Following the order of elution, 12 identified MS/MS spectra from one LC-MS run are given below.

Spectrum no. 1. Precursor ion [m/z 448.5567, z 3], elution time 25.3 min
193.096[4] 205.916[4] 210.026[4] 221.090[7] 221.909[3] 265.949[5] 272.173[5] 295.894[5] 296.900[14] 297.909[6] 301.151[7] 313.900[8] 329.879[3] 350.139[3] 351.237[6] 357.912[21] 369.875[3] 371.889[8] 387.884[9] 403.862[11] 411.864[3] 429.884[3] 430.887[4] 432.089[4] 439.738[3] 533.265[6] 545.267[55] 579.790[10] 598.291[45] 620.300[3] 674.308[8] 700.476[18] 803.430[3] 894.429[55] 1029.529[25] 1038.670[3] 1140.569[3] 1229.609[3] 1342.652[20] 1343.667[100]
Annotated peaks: 533.27 is y5; 803.43 is y8 +AAK; 1029.53 is y10 +PE; 579.79 is y11(2+) +E; 1229.61 is y12 +A; 1140.57 is y11-H2O
Putative IDs:
#1 NAEPEAAKSAAER (prob. 90%)
Calculated monoisotopic mass: 1342.6477 Da

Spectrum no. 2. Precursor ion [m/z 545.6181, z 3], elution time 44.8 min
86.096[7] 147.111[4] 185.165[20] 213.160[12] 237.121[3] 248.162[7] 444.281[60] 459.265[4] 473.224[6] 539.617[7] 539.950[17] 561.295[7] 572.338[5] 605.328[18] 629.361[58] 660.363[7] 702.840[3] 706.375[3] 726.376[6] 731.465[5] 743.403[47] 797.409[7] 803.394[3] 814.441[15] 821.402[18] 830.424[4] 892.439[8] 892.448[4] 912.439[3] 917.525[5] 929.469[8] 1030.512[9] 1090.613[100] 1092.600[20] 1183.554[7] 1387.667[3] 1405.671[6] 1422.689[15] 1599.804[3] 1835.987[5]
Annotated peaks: 147.11 is y1 +K; 248.16 is y2 +T; 444.28 is y4 +PV; 572.34 is y5 +Q; 629.36 is y6 +G; 743.40 is y7 +N; 814.44 is y8 +A; 929.47 is y9 +D; 1030.51 is y10 +T; 1422.69 is y13 +TYQ; 213.16 is b2 +LV; 605.33 is b5 +TYQ; 706.38 is b6 +T; 821.40 is b7 +D; 892.44 is b8 +A; 726.38 is y7-NH3; 797.41 is y8-NH3; 912.44 is y9-NH3; 702.84 is y13-H2O(2+); 803.39 is b7-H2O; 185.17 is a2; 539.62 is parent-H2O(3+); 86.10 is immonium L/I
Putative IDs:
#1 LVTYQTDANGQPVTK (prob. 99%)
Calculated monoisotopic mass: 1633.8312 Da

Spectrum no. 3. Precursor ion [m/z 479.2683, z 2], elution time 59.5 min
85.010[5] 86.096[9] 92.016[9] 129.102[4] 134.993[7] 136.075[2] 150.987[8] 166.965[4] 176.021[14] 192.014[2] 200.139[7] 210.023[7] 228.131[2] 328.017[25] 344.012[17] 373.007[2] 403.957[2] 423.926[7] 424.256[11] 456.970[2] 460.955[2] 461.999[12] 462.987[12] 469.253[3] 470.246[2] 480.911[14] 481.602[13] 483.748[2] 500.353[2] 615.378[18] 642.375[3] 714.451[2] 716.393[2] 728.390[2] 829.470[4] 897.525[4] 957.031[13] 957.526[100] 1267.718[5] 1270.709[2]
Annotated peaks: 500.35 is y4; 615.38 is y5 +D; 714.45 is y6 +V; 829.47 is y7 +D; 86.10 is immonium L/I
Putative IDs:
#1 AGDVDLLVR (prob. 90%)
Calculated monoisotopic mass: 956.5291 Da

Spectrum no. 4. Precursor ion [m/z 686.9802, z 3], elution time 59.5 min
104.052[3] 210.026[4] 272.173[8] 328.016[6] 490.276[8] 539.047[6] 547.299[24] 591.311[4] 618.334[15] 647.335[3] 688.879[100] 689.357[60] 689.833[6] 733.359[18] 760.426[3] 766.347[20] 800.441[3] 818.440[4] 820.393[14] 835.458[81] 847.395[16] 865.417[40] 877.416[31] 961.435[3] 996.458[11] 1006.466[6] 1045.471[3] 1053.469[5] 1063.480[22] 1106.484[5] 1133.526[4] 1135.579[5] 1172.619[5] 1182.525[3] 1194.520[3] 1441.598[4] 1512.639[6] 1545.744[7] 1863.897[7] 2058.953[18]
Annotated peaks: 490.28 is y4; 547.30 is y5 +G; 618.33 is y6 +A; 733.36 is y7 +D; 820.39 is y8 +S; 877.42 is y9 +G; 1006.47 is y10 +E; 1063.48 is y11 +G; 1194.52 is y12 +M; 766.35 is b8; 865.42 is b9 +V; 996.46 is b10 +M; 1053.47 is b11 +G; 1182.53 is b12 +E; 1441.60 is b15 +GSD; 1512.64 is b16 +A; 1045.47 is y11-H2O; 847.40 is b9-H2O; 104.05 is immonium M
Putative IDs:
#1 ANSHIDGAVMGEGSDAGPFAR (prob. 85%)
#2 ANSHLDGAVMGEGSDAGPFAR (prob. 15%)
These differ only by I and L, which have the same mass.
Calculated monoisotopic mass: 2057.9225 Da

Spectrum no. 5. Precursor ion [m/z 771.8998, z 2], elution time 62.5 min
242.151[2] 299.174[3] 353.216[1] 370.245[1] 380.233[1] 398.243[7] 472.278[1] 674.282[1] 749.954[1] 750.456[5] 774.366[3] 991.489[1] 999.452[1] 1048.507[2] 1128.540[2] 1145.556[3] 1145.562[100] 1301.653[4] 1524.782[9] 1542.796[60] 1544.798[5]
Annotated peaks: 472.28 is y4; 991.49 is y9; 1048.51 is y10 +G; 1145.56 is y11 +P; 1301.65 is y13 +GV; 242.15 is b2 +QL; 299.17 is b3 +G; 398.24 is b4 +V; 1128.54 is y11-NH3; 380.23 is b4-H2O; 370.25 is a4; 1542.80 is parent
Putative IDs:
#1 QLGVPGGFSNNPEVK (prob. 90%)
Calculated monoisotopic mass: 1541.7838 Da

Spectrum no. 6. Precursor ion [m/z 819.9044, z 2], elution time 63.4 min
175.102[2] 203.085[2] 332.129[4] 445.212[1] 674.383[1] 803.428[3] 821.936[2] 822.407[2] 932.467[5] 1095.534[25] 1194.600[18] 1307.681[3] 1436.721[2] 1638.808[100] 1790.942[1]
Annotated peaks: 674.38 is y5; 803.43 is y6 +E; 932.47 is y7 +E; 1095.53 is y8 +Y; 1194.60 is y9 +V; 1307.68 is y10 +I; 1436.72 is y11 +E; 203.09 is b2 +AM; 332.13 is b3 +E; 445.21 is b4 +I; 1638.81 is parent
Putative IDs:
#1 AMEIVYEEEELKR (prob. 99%)
Calculated monoisotopic mass: 1637.7971 Da

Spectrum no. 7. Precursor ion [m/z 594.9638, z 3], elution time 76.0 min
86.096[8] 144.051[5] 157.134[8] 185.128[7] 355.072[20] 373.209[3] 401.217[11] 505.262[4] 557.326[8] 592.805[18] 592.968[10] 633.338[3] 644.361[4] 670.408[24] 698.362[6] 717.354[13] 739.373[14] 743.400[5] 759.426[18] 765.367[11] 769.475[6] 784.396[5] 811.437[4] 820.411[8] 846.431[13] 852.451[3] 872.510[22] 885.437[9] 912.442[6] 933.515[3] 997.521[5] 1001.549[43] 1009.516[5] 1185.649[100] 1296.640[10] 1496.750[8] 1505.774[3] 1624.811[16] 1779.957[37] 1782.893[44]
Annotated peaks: 401.22 is y3 +PER; 743.40 is y6 +VKD; 1296.64 is y10; 698.36 is y11(2+) +V; 1496.75 is y12 +T; 784.40 is y13(2+) +A; 1624.81 is y14 +G; 912.44 is y7-NH3
Putative IDs:
#1 ASGATVFGYWVKDPER (prob. 90%)
Calculated monoisotopic mass: 1781.8737 Da

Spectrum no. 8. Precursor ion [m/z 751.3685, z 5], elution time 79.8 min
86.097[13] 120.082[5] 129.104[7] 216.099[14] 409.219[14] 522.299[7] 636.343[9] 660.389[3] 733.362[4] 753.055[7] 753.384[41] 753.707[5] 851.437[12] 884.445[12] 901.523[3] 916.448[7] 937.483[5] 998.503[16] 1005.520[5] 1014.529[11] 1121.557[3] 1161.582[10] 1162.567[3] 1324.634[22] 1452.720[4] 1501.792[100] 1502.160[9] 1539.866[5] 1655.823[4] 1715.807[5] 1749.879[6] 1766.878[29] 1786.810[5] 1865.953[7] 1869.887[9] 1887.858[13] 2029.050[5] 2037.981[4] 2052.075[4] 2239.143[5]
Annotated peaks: 409.22 is y3 +YAR; 522.30 is y4 +L; 636.34 is y5 +N; 851.44 is y7 +TN; 998.50 is y8 +F; 1161.58 is y9 +Y; 1324.63 is y10 +Y; 1452.72 is y11 +K; 1766.88 is y15; 1865.95 is y16 +V; 1655.82 is y30(2+); 216.10 is b2 +TN; 1715.81 is b16; 1786.81 is b17 +A; 1887.86 is b18 +T; 733.36 is y6-NH3; 1749.88 is y15-NH3; 86.10 is immonium L/I; 120.08 is immonium F
Putative IDs:
#1 TNVQADGHSGRDQTTFATVGTGVKYYFTNNLYAR (prob. 90%)
Calculated monoisotopic mass: 3751.7979 Da

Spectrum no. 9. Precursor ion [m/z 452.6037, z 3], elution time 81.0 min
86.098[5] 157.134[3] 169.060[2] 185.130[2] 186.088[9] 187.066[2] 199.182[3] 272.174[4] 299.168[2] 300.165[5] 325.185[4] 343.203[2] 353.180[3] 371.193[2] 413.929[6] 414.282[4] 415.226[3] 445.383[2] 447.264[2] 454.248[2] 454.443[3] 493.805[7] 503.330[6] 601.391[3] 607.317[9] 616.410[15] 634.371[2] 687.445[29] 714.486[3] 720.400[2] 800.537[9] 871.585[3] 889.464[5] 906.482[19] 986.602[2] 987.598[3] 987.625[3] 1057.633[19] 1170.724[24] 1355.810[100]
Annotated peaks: 800.54 is y7; 986.60 is y9 +DA; 493.81 is y9(2+); 1057.63 is y10 +A; 1170.72 is y11 +L; 186.09 is b2 +AN; 634.37 is y12-NH3(2+); 169.06 is b2-NH3; 353.18 is b4-NH3; 447.26 is b9-NH3(2+); 1355.81 is parent; 371.19 is LADA internal; 86.10 is immonium L/I
Putative IDs:
#1 ANLADALKLALSR (prob. 99%)
Calculated monoisotopic mass: 1354.7932 Da

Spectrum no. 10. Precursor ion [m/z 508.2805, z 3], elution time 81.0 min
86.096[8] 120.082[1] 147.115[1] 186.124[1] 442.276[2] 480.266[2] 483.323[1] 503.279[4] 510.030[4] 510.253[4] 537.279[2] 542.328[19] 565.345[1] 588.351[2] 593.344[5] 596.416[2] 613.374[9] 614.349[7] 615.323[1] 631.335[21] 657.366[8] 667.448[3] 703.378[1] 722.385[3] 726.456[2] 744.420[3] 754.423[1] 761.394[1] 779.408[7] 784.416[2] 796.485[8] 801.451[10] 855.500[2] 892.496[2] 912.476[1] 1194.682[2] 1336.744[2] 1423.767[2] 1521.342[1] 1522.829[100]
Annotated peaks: 147.12 is y1 +K; 503.28 is y4 +DLQ; 631.34 is y5 +Q; 744.42 is y6 +L; 801.45 is y7 +G; 186.12 is b2 +GK; 480.27 is b4 +FF; 593.34 is b5 +L; 722.39 is b6 +E; 779.41 is b7 +G; 892.50 is b8 +L; 784.42 is y7-NH3; 912.48 is y8-H2O; 761.39 is b7-H2O; 1522.83 is parent; 86.10 is immonium L/I; 120.08 is immonium F
Putative IDs:
#1 GKFFLEGLQDLQK (prob. 99%)
Calculated monoisotopic mass: 1521.8191 Da

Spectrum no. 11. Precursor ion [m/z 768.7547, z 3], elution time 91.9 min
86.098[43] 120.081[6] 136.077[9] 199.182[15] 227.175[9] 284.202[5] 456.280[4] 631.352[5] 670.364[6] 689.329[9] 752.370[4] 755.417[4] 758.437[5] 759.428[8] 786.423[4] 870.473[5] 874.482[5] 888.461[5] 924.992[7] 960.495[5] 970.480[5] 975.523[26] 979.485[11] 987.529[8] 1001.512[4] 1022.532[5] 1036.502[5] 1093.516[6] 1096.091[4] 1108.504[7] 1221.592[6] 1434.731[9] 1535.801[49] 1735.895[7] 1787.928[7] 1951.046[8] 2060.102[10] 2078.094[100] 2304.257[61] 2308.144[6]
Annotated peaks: 758.44 is y7; 1735.90 is y16; 924.99 is y17(2+) +I; 975.52 is y18(2+) +T; 2078.09 is y20 +GA; 1096.09 is y21(2+) +L; 227.18 is b2 +IL; 284.20 is b3 +G; 456.28 is b5 +AT; 2060.10 is y20-H2O; 199.18 is a2; 2304.26 is parent; 86.10 is immonium L/I
Putative IDs:
#1 ILGATIDQNAHAELVNKLAAEI (prob. 90%)
Calculated monoisotopic mass: 2303.2485 Da

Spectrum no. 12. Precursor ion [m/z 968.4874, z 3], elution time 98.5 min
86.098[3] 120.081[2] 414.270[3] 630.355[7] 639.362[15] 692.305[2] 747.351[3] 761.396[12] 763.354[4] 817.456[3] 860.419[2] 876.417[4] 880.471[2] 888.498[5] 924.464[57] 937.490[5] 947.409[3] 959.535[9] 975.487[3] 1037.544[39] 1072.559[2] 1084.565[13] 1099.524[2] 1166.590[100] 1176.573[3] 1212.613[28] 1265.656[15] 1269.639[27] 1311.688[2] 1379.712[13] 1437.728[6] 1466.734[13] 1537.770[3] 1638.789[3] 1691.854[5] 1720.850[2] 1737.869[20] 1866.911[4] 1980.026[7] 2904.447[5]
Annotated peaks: 630.36 is y5; 761.40 is y6 +M; 924.46 is y7 +Y; 1037.54 is y8 +I; 1166.59 is y9 +E; 1265.66 is y10 +V; 1379.71 is y11 +N; 1466.73 is y12 +S; 1537.77 is y13 +A; 1691.85 is y15 +GP; 639.36 is b5; 880.47 is b8 +PSG; 937.49 is b9 +G; 1084.57 is b10 +F; 1212.61 is b11 +Q; 1269.64 is b12 +G; 1437.73 is b14 +PA; 1638.79 is b16 +SN; 1737.87 is b17 +V; 1866.91 is b18 +E; 1980.03 is b19 +I; 975.49 is y17-NH3(2+); 1720.85 is b17-NH3; 86.10 is immonium L/I; 120.08 is immonium F
Putative IDs:
#1 FLLHQPSGGFQGPASNVEIYMNEIVR (prob. 99%)
Calculated monoisotopic mass: 2902.4436 Da

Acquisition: Sample source (organism): Pseudomonas fluorescens. Pseudomonas fluorescens isolates from an apple packhouse that inhibit Listeria on solid media were profiled by whole-cell lysate proteomics to compare secretion system proteins, especially the type VI secretion system, among strains. Four strains were analysed. Digestion: trypsin. These spectra were measured on TripleTOF 6600.